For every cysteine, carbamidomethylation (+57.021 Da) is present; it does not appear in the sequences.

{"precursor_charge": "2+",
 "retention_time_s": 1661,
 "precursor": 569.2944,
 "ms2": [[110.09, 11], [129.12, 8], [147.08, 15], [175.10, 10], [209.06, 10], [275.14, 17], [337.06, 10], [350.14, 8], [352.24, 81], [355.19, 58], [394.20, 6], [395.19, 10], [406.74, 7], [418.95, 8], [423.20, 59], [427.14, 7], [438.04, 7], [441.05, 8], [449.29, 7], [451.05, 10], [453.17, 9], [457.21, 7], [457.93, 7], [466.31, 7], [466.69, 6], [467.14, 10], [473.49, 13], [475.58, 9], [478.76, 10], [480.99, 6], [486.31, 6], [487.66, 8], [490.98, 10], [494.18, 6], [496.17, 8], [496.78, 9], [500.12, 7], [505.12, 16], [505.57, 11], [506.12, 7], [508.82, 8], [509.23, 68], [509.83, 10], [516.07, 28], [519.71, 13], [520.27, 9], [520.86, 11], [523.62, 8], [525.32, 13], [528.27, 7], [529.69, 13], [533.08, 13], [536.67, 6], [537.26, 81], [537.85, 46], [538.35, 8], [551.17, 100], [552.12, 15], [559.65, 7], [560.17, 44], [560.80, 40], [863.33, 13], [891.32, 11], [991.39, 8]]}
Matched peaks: 147.08 is y1+, 275.14 is y2+, 505.12 is y4+, 891.32 is y7+, 519.71 is y8++, 863.33 is b7+, 991.39 is b8+, 129.12 is y1-H2O+, 486.31 is b4-H2O+, 560.17 is parent-H2O++
What it could be:
1) VM(+15.99)EKETEKK | 0.95
Calculated monoisotopic mass: 1136.5747 Da
Mass error: -0.4 ppm
Backbone bonds with an ion: 5 of 8
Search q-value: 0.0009
Residues whose order the peaks leave open: E3-E5, T6-E7

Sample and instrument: Sample origin: Mus musculus. Digestion protease: trypsin. Mass spectrometer Orbitrap Fusion Lumos, fragmentation HCD. Expect fragment mass errors of up to 0.5 m/z.